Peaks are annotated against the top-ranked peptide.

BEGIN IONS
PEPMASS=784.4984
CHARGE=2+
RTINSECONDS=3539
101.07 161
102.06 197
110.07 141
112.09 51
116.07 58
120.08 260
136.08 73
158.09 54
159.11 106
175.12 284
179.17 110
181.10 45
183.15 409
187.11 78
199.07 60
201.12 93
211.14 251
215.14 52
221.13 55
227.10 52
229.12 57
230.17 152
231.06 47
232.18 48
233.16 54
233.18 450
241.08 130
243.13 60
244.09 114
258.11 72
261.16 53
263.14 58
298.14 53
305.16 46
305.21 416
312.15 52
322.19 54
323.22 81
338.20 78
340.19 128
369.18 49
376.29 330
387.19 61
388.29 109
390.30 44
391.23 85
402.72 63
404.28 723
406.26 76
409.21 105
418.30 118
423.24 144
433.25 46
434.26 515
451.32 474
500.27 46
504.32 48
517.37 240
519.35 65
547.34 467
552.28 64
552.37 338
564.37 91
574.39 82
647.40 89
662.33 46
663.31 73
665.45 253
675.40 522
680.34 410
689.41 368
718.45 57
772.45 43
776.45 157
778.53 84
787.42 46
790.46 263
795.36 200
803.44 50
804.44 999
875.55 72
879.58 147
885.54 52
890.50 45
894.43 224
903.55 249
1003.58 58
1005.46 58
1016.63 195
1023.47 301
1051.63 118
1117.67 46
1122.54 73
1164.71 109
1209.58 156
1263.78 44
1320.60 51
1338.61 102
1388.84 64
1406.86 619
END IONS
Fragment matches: 305.21 = tag ion, 376.29 = a1, 387.19 = internal LGDT, 404.28 = b1, 451.32 = y1, 517.37 = b2, 552.37 = y2, 574.39 = b3, 665.45 = y3, 689.41 = b4, 772.45 = b5-18, 778.53 = y4, 790.46 = b5, 875.55 = a6, 879.58 = y5, 885.54 = b6-18, 903.55 = b6, 1016.63 = b7, 1051.63 = y7, 1117.67 = b8, 1164.71 = y8
Ranking:
- [+304.2071]-VLGDTLLTK[+304.2071]: 0.99
Chemical formula: C59[13C]14H128N12[15N]4O20; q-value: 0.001; From protein: 1-phosphatidylinositol 4,5-bisphosphate phosphodiesterase gamma-1 (PLCG1, P19174); Protein positions: 432-440; Taxon: Homo sapiens

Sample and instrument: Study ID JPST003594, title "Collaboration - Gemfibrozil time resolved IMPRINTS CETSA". The sample was taken from Homo sapiens. Sample conditions: strain: PC3; fraction: 17. The digestion used trypsin. Acquisition: HCD on Q Exactive.